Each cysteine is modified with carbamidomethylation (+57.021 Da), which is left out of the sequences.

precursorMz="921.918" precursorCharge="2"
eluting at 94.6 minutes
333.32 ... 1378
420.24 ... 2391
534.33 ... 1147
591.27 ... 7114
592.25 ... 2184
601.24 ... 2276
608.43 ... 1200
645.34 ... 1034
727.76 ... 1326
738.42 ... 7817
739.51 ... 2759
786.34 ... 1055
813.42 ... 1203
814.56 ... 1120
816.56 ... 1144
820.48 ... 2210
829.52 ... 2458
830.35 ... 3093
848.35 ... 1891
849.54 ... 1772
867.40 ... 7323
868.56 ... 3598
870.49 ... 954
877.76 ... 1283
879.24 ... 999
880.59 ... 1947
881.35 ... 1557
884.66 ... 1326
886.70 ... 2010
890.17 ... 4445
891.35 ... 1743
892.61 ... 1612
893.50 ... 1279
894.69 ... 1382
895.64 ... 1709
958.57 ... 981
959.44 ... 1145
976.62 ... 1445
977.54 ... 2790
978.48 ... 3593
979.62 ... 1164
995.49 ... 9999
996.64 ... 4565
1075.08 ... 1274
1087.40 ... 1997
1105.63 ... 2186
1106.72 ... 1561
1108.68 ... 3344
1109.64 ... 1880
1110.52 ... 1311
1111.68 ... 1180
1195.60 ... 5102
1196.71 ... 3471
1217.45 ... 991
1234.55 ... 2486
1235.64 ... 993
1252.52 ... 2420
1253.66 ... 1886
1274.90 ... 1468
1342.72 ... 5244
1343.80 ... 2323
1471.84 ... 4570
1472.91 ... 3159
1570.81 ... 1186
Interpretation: GQSVEM(+15.99)SIQEFGNSWK, probability 0.99
Modified residues: oxidation on M6
Elemental formula: C79H119N21O28S
Calculated mass: 1841.8254 Da
Explained intensity: 69%
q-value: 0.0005
Measured neutral mass: 1841.821 Da
Order not shown by the fragments: G1-Q2, W15-K16
Fragment annotation:
y(8)+: 995.49
y(6)+: 738.42
y(7)+: 867.40
y(5)+: 591.27
y(11)+: 1342.72
y(10)+: 1195.60
y(12)+: 1471.84
y(8)+ isotope: 996.64
y(7)+ isotope: 868.56
y(10)+ isotope: 1196.71
y(9)+: 1108.68
y(12)+ isotope: 1472.91
b(8)-H2O+: 830.35
y(8)-H2O+: 977.54
y(6)+ isotope: 739.51
b(11)-H2O+: 1234.55
y(14)++: 829.52
b(11)+: 1252.52
y(3)+: 420.24
y(11)+ isotope: 1343.80
b(10)+: 1105.63
y(5)+ isotope: 592.25
b(10)-H2O+: 1087.40
b(8)+: 848.35
b(11)+ isotope: 1253.66
y(9)+ isotope: 1109.64
b(10)+ isotope: 1106.72
b(9)+: 976.62
y(2)+: 333.32
y(13)+: 1570.81
y(4)+: 534.33
b(9)-NH3+: 959.44
b(11)-H2O+ isotope: 1235.64
b(9)-H2O+: 958.57

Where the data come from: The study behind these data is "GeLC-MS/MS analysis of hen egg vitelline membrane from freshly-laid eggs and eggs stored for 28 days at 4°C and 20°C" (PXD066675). The biological source of the sample is Gallus gallus. The sample: strain: Lohmann Tradition laying hens; material: egg vitelline membrane; time: 28 days storage; treatment: storage at 4 °C. Digested with trypsin. Mass spectrometer used: LTQ Orbitrap Velos. Fragments were measured at unit resolution, so match them within 0.5 m/z.